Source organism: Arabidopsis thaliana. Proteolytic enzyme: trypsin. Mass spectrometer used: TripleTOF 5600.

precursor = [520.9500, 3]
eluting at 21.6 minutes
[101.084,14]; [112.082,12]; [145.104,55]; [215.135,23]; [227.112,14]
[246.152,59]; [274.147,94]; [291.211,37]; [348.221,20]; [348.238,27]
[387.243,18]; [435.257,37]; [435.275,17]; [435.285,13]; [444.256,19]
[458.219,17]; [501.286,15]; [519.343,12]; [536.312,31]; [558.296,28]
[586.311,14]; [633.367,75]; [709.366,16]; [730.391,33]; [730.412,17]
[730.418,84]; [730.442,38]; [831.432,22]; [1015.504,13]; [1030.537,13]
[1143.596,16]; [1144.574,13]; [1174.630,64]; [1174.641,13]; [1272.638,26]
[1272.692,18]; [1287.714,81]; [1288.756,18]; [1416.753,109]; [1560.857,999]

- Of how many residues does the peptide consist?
  It has 13 residues.

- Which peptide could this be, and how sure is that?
  [iTRAQ4plex]-EIGGSSRPPTSGK[iTRAQ4plex]
Confidence in the match: 90%

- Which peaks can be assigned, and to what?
  291.211 (y1), 348.238 (y2), 435.275 (y3), 536.312 (y4), 633.367 (y5), 730.418 (y6), 1174.630 (y11), 1287.714 (y12), 274.147 (b1), 387.243 (b2), 444.256 (b3), 501.286 (b4), 831.432 (b7), 435.257 (y7-17^2+), 246.152 (a1), 1560.857 (p)

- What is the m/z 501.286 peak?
  m/z 501.286 is b4: the first 4 residues (EIGG), charge 1+.

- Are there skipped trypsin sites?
  No missed sites.